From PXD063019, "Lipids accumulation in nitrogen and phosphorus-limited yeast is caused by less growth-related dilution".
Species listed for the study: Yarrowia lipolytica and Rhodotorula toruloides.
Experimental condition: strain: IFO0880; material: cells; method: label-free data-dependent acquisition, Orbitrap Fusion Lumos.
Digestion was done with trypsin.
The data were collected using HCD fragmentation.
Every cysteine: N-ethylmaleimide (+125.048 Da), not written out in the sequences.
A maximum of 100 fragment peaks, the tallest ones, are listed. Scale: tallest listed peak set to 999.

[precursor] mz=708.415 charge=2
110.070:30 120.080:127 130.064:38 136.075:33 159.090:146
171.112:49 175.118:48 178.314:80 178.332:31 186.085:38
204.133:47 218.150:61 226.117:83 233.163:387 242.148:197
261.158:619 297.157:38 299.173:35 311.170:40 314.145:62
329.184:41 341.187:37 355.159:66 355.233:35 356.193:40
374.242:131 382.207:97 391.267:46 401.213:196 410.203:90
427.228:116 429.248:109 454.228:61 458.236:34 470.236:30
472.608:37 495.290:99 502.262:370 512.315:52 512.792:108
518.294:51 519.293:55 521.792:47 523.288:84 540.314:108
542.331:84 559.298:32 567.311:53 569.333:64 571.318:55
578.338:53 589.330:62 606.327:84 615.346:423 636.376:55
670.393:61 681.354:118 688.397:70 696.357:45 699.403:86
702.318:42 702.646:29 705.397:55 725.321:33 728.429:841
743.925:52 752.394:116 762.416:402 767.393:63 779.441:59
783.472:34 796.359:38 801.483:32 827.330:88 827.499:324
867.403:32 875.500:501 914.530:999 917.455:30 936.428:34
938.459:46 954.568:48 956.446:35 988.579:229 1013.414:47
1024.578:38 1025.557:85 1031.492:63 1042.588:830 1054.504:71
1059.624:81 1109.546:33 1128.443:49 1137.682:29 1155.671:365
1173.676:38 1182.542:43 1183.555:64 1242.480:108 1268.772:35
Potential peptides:
#1 FLIQSVIITPER (prob. 0.99)
PTMs: none
Chemical formula: C66H110N16O18
Calculated mass: 1414.8184 Da
Cleavages seen: 10 of 11
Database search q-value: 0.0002
Order not fixed by the main ion series: P10-E11
Assigned peaks:
120.080,F immonium
175.118,y1
233.163,a2
242.148,int. IQ
261.158,b2
355.233,int. LIQ
374.242,b3
401.213,y3
502.262,y4
512.792,y9-H2O^2
521.792,y9^2
569.333,y10-H2O^2
571.318,b5-H2O
578.338,y10^2
589.330,b5
615.346,y5
670.393,b6-H2O
688.397,b6
699.403,parent-H2O^2
728.429,y6
783.472,b7-H2O
801.483,b7
827.499,y7
914.530,y8
1024.578,y9-H2O
1025.557,y9-NH3
1042.588,y9
1155.671,y10
1268.772,y11